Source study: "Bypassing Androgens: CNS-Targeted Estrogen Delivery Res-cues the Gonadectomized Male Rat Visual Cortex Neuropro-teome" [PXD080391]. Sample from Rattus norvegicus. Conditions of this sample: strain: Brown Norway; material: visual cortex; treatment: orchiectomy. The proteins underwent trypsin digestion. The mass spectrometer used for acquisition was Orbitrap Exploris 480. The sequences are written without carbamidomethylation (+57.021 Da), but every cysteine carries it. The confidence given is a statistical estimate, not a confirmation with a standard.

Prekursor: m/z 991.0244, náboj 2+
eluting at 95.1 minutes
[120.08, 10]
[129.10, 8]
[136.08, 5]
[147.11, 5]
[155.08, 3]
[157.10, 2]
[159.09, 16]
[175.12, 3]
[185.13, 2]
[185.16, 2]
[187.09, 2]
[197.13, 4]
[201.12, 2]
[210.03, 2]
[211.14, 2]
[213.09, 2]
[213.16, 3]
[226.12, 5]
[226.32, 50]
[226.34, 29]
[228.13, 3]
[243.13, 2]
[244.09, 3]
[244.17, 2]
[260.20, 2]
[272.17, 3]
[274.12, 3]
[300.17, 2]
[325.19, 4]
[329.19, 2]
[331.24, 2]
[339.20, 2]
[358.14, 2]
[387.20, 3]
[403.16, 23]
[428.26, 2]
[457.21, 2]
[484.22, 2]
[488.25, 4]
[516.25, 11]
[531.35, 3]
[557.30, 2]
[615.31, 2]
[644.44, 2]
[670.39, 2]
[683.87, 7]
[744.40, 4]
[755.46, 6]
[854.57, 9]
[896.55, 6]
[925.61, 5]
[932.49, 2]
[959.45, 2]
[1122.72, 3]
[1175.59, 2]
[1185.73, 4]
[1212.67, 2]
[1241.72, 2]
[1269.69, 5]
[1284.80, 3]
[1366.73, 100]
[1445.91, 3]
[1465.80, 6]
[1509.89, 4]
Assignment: ESWLVPGSNDLLLEVGPR (0.99)
Elemental formula: C89H141N23O28 | Calculated mass: 1980.0316 Da | Bonds covered: 12 of 17 | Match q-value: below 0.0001
Labelled peaks: y1 at 175.12; y2 at 272.17; y3 at 329.19; y4 at 428.26; y5 at 557.30; y6 at 670.39; y8 at 896.55; y11 at 1212.67; y12 at 1269.69; y13 at 1366.73; y13^2 at 683.87; y14 at 1465.80; b3 at 403.16; b4 at 516.25; b5 at 615.31; a4 at 488.25; int. VG-CO at 129.10; int. PG at 155.08; int. VG at 157.10; int. LV-CO at 185.16; int. VP at 197.13; int. LV at 213.16; int. LE at 243.13; int. SW at 274.12; int. WL at 300.17; int. SWL at 387.20; imm(W) at 159.09